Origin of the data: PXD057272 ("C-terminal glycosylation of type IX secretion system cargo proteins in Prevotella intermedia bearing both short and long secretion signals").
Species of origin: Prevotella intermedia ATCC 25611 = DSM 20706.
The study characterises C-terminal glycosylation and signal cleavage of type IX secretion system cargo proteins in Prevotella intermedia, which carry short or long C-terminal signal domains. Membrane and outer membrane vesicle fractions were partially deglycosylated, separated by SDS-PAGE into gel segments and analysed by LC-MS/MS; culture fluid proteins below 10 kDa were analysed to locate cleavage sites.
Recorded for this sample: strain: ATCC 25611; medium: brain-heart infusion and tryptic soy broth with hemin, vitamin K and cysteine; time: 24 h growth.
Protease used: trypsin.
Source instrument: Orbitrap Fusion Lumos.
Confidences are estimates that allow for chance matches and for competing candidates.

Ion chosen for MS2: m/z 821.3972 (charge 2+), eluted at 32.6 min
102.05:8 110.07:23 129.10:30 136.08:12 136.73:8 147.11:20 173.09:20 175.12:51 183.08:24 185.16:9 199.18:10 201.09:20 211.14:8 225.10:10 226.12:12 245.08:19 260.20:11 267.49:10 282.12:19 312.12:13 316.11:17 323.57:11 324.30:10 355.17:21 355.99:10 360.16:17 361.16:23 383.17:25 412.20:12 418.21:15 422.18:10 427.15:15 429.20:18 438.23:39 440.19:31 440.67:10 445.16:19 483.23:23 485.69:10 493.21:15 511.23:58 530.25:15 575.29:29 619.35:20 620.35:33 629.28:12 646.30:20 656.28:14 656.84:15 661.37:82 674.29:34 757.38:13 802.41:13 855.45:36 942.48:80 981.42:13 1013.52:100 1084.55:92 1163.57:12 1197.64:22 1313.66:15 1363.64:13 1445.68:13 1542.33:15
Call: EAEDLAASGHPLFER
Chance of being right: 0.99
Precursor mass error: +0.2 ppm; Bond coverage: 9 of 14; Protein: Adenylosuccinate synthetase (purA, A0A2G8ICI1); Species: Prevotella intermedia; Order taken from the database: E1-A2, G9-H10, P11-E14
Peaks accounted for: [(102.05, "a1"), (110.07, "immonium H"), (173.09, "a2"), (175.12, "y1"), (183.08, "b2-H2O"), (201.09, "b2"), (211.14, "int PL"), (245.08, "int ED"), (282.12, "int SGH"), (312.12, "b3-H2O"), (316.11, "int AED"), (427.15, "b4-H2O"), (429.20, "int AEDL"), (445.16, "b4"), (629.28, "b6"), (656.84, "y12²⁺"), (661.37, "y5"), (855.45, "y7"), (942.48, "y8"), (981.42, "b10"), (1013.52, "y9"), (1084.55, "y10"), (1197.64, "y11")]